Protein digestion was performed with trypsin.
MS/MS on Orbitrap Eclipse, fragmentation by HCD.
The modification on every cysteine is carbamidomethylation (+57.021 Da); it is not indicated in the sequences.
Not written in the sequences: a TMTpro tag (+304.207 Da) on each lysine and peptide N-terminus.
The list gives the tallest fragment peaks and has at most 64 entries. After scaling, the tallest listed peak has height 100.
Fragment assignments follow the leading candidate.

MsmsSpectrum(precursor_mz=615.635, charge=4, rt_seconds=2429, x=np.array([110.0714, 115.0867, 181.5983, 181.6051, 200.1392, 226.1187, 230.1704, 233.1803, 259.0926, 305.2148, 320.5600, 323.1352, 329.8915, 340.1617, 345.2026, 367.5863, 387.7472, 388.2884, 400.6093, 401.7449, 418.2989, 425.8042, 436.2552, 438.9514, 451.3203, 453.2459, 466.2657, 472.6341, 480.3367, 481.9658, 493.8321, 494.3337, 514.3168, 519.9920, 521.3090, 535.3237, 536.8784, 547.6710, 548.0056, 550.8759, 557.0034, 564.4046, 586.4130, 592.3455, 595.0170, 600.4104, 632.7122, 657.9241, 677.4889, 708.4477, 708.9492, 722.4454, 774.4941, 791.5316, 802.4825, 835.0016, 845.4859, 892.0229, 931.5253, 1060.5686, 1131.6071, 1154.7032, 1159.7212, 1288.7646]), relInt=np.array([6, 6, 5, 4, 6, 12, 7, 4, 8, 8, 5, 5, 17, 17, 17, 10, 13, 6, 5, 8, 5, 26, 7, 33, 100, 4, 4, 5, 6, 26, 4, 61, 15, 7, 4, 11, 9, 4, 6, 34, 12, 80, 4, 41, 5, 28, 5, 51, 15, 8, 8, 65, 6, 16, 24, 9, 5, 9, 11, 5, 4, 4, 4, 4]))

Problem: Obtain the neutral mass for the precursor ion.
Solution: Evaluating 4 × (m/z − 1.00728) gives 2458.511 Da.

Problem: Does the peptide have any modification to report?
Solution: No reportable modification.

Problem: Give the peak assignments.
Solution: immonium H = 110.0714 | internal PQ = 226.1187 | cleaved tag = 305.2148 | b3+++ = 329.8915 | internal PQN = 340.1617 | b4+++ = 367.5863 | b5+++ = 400.6093 | b1 = 418.2989 | b2++ = 425.8042 | b6+++ = 438.9514 | y1 = 451.3203 | internal PQNL = 453.2459 | b7+++ = 481.9658 | b3++ = 494.3337 | b8+++ = 514.3168 | b4++ = 550.8759 | b9+++ = 557.0034 | y2 = 564.4046 | b10+++ = 595.0170 | b5++ = 600.4104 | b11+++ = 632.7122 | b6++ = 657.9241 | y3 = 677.4889 | b7++ = 722.4454 | y4 = 791.5316 | b9++ = 835.0016 | b10++ = 892.0229

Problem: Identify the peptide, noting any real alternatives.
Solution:
1. LKHLVDEPQNLIK (prob. 0.99)

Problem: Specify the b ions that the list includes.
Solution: b1, b2, b3, b4, b5, b6, b7, b8, b9, b10 and b11.